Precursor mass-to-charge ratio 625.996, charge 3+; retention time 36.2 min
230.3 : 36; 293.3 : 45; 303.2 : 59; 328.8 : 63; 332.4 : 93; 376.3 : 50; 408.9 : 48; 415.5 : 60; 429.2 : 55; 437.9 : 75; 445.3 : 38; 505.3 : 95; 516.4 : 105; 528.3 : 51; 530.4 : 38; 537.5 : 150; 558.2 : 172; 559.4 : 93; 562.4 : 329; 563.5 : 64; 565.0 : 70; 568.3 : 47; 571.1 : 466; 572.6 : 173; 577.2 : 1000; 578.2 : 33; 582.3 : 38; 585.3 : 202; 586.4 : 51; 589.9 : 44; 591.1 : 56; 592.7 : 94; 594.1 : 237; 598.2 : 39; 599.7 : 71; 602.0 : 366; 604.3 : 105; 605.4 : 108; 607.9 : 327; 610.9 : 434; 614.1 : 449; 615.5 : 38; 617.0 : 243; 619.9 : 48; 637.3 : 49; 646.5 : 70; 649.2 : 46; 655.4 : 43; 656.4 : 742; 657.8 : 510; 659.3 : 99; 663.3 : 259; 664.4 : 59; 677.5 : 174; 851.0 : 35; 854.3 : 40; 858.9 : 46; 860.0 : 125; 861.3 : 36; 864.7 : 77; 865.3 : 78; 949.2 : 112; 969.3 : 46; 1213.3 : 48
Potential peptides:
- [+229.1629]-QQVAPTDDETGK[+229.1629]E - 0.99
Mods: a TMT 6/10/11-plex tag on the N-terminus and a TMT 6/10/11-plex tag on K12
Elemental formula: C73[13C]8H132N18[15N]2O30
Calculated mass: 1874.9627 Da
Bonds covered: 5 of 12
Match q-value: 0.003
Neutral mass: 1874.966 Da
Termini: one end was not made by the enzyme
Peak identities: y4²⁺ 332.4; y2 505.3; y3 or y8²⁺ 562.4; b3-NH3 568.3; b3 585.3; b3 iso1 586.4; y9-H2O²⁺ 602.0; y9²⁺ 610.9; b4 656.4; b10²⁺ 657.8; y4 663.3; y4 iso1 664.4; b11-H2O²⁺ 677.5

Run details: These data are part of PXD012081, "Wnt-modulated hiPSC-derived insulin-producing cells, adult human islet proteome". Organism(s): Homo sapiens. Proteolysis was carried out with trypsin. Precursors were fragmented using CID; instrument: Orbitrap Fusion. MS2 resolution: low (0.5 m/z tolerance).